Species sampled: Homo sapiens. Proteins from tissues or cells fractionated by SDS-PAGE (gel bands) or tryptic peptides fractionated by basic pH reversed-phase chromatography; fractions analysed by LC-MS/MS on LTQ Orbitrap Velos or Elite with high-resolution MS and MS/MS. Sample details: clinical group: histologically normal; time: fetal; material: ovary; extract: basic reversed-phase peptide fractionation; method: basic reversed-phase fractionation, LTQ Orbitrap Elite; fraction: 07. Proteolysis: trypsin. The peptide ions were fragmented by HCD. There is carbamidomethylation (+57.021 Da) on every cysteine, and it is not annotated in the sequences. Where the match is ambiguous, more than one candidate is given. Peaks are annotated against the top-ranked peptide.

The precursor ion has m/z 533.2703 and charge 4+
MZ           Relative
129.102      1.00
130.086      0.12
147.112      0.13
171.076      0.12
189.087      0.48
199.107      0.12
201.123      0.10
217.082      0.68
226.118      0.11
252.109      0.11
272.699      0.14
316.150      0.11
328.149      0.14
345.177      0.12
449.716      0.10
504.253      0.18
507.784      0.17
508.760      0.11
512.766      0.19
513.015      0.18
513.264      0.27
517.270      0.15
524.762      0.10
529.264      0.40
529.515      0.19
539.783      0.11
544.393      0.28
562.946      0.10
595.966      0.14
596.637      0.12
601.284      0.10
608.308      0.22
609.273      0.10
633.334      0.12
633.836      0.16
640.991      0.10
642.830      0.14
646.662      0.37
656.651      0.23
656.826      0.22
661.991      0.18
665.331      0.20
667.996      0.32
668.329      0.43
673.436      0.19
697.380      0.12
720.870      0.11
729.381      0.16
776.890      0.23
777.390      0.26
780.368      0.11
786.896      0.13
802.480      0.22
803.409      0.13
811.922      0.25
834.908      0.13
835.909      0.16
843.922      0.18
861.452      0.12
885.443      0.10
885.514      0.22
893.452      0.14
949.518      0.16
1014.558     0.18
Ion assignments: y1 (147.11) | y4 (544.39) | y4 2+ (272.70) | y5 (673.44) | y6 (802.48) | y7 (949.52) | y8 2+ (539.78) | y9 2+ (608.31) | y10 2+ (665.33) | y11 2+ (729.38) | y12 2+ (786.90) | y13 2+ (843.92) | y13 3+ (562.95) | y14 2+ (893.45) | y14 3+ (595.97) | y16 3+ (668.00) | b3 (345.18) | b16 3+ (661.99) | y1-H2O (129.10) | y1-NH3 (130.09) | y7-CH4SO (885.51) | y8-CH4SO (1014.56) | y8-CH4SO 2+ (507.78) | y10-CH4SO 2+ (633.33) | y10-NH3 2+ (656.83) | y11-CH4SO 2+ (697.38) | y11-NH3 2+ (720.87) | y13-CH4SO 2+ (811.92) | y13-H2O 2+ (834.91) | y14-CH4SO 2+ (861.45) | b2-NH3 (199.11) | b3-NH3 (328.15) | b8-NH3 2+ (449.72) | prec-CH4SO 4+ (517.27) | int(SEV) (316.15) | y10-CH4SO 2+ isotope (633.84) | y16 3+ isotope (668.33)
Best match: KSEVNDKNHEM[+15.9949]EEIRKK [very strong]
Formula: C87H148N28O32S; Monoisotopic mass: 2129.0535 Da; Error: -0.7 ppm; Share of listed intensity explained: 57%; Protein: Structural maintenance of chromosomes protein 1A (SMC1A, Q14683); Precursor neutral mass: 2129.052 Da; Order taken from the database: S2-E3, I14-K16